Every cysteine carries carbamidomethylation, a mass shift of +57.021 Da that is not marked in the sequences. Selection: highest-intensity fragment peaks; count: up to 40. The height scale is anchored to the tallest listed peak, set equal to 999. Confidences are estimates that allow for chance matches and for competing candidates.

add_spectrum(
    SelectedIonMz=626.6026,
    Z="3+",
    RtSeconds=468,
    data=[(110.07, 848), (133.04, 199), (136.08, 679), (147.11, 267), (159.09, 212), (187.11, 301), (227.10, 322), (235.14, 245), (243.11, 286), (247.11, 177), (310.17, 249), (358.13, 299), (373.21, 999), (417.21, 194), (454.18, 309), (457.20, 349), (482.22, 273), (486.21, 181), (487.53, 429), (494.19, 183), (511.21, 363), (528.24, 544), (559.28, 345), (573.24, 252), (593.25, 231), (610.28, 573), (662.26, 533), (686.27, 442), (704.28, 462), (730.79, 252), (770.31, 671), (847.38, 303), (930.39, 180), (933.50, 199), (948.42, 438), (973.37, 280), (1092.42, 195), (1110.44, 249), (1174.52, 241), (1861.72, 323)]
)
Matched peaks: y1 147.11 | y3 373.21 | y3 2+ 187.11 | y4 559.28 | y6 847.38 | y7 948.42 | y9 1174.52 | b4 486.21 | b5 573.24 | b6 704.28 | b6-H2O 686.27 | imm H 110.07 | imm C(cam) 133.04 | imm W 159.09
Candidate: NSFHSMPETCQWPEK
Posterior probability: 0.99
Calculated monoisotopic mass: 1876.7873 Da
Matched intensity: 39%
Bond coverage: 8 of 14
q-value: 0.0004
Precursor neutral mass: 1876.786 Da

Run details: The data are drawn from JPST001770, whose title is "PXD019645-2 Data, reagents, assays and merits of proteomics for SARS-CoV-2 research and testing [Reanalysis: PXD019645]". enzyme=trypsin. Instrument: Orbitrap Fusion Lumos.